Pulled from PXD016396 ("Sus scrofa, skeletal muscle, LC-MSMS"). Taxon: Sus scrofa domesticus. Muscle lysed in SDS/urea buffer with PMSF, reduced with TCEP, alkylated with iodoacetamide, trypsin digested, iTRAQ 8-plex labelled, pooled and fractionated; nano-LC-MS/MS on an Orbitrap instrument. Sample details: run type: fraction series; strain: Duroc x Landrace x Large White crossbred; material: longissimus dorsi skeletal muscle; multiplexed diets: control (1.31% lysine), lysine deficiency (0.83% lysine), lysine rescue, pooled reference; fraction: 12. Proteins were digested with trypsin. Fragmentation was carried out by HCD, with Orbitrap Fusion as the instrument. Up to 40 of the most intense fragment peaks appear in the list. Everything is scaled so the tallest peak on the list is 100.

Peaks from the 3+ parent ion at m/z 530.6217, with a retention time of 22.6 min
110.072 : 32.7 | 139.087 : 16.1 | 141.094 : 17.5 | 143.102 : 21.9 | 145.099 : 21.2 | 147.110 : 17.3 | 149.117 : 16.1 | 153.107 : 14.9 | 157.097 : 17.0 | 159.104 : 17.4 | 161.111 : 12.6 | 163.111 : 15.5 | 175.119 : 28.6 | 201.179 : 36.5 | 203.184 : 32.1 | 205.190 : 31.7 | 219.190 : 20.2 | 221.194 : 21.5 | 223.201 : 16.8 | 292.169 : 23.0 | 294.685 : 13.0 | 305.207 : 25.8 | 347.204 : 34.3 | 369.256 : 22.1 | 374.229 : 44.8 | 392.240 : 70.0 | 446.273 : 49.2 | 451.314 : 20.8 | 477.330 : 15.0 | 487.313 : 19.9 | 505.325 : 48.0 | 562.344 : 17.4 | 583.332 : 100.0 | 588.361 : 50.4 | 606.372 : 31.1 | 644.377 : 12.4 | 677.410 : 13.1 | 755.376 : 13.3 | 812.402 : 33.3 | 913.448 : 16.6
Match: (itraq8)-SLTATGGN(deam)HVTAR
Certainty: firm
Precursor mass error: -2.7 ppm
Matched intensity: 54%
Bond coverage: 10 of 12
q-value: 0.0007
Measured neutral mass: 1588.843 Da
Residues whose order the peaks leave open: G7-N8, T11-A12
Peak assignments: [(110.072, "immonium H"), (175.119, "y1"), (292.169, "y5++"), (347.204, "y3"), (392.240, "b1"), (446.273, "y4"), (477.330, "a2"), (487.313, "b2-H2O"), (505.325, "b2"), (583.332, "y5"), (588.361, "b3-H2O"), (606.372, "b3"), (677.410, "b4"), (755.376, "y7"), (812.402, "y8"), (913.448, "y9")]